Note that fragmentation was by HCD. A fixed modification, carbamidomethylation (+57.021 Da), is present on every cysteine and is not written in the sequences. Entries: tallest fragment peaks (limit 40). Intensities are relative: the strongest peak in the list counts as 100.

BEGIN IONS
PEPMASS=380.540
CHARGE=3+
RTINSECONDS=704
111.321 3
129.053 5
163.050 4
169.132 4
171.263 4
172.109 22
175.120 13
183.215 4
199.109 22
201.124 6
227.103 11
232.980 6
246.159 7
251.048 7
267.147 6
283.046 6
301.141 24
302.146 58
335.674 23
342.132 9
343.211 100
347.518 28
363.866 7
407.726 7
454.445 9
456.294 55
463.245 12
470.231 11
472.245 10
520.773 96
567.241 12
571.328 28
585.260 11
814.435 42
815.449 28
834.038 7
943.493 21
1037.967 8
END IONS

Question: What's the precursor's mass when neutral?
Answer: Neutral mass: 1138.598 Da; formula: (m/z − 1.00728) × 3.

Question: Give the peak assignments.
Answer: 175.120 y1; 246.159 y2; 343.211 y3; 172.109 y3^2; 456.294 y4; 571.328 y5; 814.435 y7; 407.726 y7^2; 943.493 y8; 472.245 y8^2; 520.773 y9^2; 347.518 y9^3; 463.245 y8-H2O^2; 169.132 a2; 199.109 int PE-CO; 227.103 int PE; 342.132 int PED; 470.231 int PEDK

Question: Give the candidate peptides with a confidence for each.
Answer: VPEDKDIPAR
How sure: firm
Other contenders: none in contention